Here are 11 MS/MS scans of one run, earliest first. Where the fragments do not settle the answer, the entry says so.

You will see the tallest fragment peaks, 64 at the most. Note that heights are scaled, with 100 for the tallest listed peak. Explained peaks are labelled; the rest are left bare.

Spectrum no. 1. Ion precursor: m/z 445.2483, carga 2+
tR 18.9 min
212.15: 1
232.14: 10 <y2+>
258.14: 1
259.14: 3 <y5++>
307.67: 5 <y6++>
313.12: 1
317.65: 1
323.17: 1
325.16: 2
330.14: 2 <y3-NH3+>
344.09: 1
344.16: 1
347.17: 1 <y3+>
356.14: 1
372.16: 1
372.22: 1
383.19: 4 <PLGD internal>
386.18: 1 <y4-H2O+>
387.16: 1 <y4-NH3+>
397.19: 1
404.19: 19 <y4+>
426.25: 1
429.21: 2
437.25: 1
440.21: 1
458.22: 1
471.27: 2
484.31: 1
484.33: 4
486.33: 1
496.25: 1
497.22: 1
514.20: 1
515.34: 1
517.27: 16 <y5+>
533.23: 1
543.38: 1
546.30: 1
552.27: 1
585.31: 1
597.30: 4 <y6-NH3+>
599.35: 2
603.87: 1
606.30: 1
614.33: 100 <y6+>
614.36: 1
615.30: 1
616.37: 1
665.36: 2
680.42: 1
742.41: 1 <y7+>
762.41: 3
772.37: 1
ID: FKPLGDGR - almost certain
Modifications: none
Elemental formula: C40H64N12O11
Theoretical neutral mass: 888.4818 Da
Error: +0.3 ppm
Source protein: Cation pump-linked membrane protein fixH (fixH, A0A0H3C9G3)
Organism: Caulobacter vibrioides
Measured neutral mass: 888.482 Da

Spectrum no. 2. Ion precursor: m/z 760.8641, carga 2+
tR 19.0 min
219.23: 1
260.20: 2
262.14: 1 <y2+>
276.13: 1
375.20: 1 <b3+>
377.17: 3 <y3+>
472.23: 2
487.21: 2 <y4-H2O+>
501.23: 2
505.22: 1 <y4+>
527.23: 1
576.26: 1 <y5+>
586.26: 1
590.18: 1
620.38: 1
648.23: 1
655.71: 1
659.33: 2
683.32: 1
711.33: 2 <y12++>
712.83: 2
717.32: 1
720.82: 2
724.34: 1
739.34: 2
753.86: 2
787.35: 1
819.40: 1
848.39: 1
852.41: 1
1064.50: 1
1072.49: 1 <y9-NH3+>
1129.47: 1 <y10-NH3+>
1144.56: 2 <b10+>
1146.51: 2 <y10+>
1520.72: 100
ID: VFQGERPMAQDN(+0.98)K - more likely than not
Measured neutral mass: 1519.714 Da

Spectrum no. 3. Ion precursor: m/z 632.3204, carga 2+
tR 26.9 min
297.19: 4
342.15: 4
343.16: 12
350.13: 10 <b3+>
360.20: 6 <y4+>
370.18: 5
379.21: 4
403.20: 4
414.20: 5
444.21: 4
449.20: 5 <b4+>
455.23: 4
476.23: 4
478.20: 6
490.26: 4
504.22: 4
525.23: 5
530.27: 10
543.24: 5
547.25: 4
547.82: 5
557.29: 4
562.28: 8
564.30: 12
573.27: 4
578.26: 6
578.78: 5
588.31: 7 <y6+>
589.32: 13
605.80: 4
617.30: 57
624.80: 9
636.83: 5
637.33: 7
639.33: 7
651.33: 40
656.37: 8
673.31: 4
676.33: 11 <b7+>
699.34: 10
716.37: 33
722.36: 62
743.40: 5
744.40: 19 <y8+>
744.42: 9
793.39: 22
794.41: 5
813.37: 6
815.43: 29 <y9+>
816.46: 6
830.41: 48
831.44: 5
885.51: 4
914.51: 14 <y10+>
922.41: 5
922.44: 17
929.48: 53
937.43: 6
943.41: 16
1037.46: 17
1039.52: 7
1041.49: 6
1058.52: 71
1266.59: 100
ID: GQ(+0.98)YVAGVVEGGAR - about even
Measured neutral mass: 1262.626 Da

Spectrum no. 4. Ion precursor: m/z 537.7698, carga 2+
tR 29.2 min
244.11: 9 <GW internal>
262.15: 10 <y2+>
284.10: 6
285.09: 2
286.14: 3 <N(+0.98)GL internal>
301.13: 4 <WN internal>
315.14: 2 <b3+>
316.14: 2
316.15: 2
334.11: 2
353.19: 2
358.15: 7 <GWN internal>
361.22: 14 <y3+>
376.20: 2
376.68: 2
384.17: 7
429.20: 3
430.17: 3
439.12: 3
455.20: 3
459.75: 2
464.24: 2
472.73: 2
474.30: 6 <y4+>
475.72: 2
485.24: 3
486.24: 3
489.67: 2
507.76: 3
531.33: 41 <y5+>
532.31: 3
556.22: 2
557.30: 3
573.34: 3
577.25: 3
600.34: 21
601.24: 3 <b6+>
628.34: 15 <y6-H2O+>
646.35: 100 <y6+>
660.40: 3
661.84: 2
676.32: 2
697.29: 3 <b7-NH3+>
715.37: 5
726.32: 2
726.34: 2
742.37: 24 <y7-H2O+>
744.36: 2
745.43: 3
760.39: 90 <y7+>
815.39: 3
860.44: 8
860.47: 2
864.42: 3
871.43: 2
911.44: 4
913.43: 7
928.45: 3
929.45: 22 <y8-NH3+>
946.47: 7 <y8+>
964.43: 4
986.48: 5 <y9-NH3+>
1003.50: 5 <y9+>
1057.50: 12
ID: AGWNN(+0.98)GLVSR - almost certain
Modifications: deamidation on N5
Elemental formula: C46H71N15O15
Theoretical neutral mass: 1073.5254 Da
Error: -0.3 ppm
Source protein: Ubiquinone biosynthesis protein COQ9 (CCNA_03405, A0A0H3CD66)
Organism: Caulobacter vibrioides
Measured neutral mass: 1073.525 Da

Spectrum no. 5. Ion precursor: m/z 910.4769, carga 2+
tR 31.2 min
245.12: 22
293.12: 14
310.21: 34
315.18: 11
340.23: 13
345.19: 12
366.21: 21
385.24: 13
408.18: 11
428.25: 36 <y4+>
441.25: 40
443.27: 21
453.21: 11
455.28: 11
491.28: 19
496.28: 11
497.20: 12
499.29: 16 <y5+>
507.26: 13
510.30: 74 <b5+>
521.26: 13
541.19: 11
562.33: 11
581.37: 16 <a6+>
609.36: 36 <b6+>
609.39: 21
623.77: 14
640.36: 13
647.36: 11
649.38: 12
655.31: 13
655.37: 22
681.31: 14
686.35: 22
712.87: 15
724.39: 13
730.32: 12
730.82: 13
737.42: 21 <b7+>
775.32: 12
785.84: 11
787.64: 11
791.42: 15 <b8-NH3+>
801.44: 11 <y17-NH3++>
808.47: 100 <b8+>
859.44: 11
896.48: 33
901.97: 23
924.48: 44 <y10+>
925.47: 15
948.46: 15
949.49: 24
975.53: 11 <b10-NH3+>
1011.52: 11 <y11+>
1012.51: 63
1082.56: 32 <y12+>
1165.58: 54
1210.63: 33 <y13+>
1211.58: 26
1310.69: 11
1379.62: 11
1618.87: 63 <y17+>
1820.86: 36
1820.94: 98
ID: AEPVLVQASPAAGEAPSPK picked at isotope +1 - about even; or AEPVLVQ(+0.98)ASPAAGEAPSPK - less likely
Deamidation and a 13C precursor both add about 1 Da.
Measured neutral mass: 1818.939 Da (M+1 peak)

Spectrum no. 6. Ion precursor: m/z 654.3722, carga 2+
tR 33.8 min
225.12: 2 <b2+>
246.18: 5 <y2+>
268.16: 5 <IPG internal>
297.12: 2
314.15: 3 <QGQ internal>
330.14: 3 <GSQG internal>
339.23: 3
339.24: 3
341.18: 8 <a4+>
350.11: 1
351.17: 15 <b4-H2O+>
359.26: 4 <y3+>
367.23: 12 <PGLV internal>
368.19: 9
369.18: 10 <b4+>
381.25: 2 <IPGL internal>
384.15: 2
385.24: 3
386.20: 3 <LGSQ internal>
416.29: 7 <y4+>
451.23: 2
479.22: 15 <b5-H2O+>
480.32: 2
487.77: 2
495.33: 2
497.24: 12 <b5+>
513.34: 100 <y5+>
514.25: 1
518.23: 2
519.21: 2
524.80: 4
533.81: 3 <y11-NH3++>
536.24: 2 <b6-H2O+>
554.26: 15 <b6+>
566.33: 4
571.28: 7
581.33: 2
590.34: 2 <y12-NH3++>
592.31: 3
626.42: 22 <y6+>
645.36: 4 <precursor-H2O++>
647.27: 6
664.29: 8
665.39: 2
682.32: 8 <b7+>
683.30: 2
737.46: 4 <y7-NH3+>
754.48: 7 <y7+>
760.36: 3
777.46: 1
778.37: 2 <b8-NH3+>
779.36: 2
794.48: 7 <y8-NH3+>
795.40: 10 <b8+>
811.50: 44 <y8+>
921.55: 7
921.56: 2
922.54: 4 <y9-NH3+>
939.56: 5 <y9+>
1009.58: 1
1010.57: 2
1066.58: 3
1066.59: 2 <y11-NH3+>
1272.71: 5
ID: (-18.01)-ELGSQGQIPGLVK - more likely than not
Measured neutral mass: 1306.730 Da

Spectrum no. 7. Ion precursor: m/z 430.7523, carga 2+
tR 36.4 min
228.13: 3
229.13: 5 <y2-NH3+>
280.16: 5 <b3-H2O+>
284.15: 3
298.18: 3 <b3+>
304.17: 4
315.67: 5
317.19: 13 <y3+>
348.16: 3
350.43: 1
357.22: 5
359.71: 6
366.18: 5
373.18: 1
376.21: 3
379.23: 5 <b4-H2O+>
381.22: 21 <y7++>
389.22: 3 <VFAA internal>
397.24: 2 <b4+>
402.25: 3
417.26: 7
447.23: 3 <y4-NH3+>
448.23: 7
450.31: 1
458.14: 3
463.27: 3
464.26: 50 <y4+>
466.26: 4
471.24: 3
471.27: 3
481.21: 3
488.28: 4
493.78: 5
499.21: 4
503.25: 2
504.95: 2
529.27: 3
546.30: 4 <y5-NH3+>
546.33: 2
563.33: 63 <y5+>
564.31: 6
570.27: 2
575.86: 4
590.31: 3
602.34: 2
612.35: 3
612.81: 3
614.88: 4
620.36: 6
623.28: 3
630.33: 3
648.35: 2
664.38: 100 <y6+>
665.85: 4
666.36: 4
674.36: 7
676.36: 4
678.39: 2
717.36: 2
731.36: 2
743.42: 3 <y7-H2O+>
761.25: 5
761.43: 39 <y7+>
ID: VPTVFAAR - almost certain
Modifications: none
Elemental formula: C40H65N11O10
Theoretical neutral mass: 859.4916 Da
Error: -1.8 ppm
Source protein: Small ribosomal subunit protein uS4 (rpsD, B8H053)
Organism: Caulobacter vibrioides
Measured neutral mass: 859.490 Da

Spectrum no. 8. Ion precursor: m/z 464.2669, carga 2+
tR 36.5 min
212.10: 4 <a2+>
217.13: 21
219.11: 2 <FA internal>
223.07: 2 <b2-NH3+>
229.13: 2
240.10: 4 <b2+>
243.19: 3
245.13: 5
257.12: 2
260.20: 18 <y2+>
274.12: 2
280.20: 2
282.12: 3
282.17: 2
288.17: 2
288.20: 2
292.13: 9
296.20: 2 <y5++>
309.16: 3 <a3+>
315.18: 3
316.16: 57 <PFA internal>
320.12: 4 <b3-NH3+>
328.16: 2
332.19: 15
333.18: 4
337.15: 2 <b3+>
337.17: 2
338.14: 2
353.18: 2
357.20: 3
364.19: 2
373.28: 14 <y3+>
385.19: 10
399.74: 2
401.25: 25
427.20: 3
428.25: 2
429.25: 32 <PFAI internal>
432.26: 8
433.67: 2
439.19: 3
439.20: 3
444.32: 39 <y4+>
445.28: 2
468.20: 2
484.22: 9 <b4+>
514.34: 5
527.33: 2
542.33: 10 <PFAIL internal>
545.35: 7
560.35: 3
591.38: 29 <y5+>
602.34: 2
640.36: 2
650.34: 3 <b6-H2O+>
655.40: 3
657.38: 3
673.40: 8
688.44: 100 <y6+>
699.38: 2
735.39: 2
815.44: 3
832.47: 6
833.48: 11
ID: (-18.01)-EQPFAILK - about even
Measured neutral mass: 926.519 Da

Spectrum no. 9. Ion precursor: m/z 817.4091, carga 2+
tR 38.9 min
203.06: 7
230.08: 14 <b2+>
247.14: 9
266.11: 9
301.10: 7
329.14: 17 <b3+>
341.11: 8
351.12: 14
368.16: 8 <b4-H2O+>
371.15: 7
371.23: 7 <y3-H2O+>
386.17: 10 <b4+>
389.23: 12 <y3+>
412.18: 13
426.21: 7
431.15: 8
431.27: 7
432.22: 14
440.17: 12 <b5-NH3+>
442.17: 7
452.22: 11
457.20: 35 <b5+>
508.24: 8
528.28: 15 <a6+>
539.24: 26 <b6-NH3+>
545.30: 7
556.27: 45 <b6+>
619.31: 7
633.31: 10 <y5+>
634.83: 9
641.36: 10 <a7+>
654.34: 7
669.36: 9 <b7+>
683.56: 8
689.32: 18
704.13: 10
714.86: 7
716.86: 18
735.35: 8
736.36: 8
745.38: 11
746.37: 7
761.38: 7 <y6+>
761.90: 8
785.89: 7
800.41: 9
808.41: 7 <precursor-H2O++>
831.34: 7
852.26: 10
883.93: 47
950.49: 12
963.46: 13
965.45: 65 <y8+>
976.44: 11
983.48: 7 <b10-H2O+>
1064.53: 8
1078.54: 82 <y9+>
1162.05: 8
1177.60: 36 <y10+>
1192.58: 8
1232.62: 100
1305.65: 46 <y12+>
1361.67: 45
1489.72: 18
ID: DNVGAVIFGQDQ(+0.98)EIK - highly likely
Modifications: deamidation on Q12
Elemental formula: C71H112N18O26
Theoretical neutral mass: 1632.7995 Da
Error: +2.5 ppm
Source protein: ATP synthase subunit alpha (atpA, B8H5I2)
Organism: Caulobacter vibrioides
Measured neutral mass: 1632.804 Da

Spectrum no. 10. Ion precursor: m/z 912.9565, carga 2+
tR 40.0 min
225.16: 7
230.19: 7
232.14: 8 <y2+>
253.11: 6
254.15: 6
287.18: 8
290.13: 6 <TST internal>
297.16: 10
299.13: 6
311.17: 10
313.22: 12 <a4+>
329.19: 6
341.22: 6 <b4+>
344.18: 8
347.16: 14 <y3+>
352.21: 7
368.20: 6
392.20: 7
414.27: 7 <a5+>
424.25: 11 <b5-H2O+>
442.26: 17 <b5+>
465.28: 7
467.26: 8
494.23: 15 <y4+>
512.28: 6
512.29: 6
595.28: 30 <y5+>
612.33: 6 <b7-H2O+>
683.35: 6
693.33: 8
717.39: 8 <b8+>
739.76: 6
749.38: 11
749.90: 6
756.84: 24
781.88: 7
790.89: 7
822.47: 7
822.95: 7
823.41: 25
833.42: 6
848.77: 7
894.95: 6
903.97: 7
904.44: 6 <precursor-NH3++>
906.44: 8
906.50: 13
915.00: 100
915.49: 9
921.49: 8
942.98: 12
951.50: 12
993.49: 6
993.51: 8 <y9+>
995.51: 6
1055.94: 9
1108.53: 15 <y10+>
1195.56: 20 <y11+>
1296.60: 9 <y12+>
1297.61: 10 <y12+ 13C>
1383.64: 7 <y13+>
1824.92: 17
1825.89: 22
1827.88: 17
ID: AGVLTSTSDGLDITFN(+0.98)GR - almost certain
Modifications: deamidation on N16
Elemental formula: C77H125N21O30
Theoretical neutral mass: 1823.8901 Da
Error: +4.6 ppm
Source protein: N-acyl-L-amino acid amidohydrolase (CCNA_02900, A0A0H3CBR1)
Organism: Caulobacter vibrioides
Measured neutral mass: 1823.898 Da

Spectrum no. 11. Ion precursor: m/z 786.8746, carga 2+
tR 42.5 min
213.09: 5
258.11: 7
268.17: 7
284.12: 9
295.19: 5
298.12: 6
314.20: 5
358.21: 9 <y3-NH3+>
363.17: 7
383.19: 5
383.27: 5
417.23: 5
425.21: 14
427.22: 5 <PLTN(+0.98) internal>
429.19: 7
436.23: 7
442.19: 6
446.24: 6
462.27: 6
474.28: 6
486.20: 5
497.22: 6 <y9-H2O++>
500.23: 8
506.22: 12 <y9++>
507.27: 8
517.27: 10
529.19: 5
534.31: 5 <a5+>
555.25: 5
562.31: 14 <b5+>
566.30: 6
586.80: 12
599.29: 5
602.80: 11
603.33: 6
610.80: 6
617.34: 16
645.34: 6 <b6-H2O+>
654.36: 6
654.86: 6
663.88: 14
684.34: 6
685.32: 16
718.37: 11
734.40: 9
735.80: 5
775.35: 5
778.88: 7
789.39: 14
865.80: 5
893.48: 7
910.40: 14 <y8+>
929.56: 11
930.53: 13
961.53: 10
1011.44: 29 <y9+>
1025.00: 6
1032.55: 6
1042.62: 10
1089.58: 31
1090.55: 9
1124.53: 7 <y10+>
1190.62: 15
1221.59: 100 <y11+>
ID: FGFPLTN(+0.98)DSSMSLR - about even
Measured neutral mass: 1571.735 Da

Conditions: The material is from Caulobacter vibrioides NA1000. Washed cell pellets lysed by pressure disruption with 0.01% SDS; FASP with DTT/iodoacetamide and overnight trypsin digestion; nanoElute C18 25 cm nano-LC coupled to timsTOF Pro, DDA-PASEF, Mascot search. The sample: strain: NA1000; material: whole cells. For digestion, trypsin was used. Analysis was carried out on timsTOF Pro.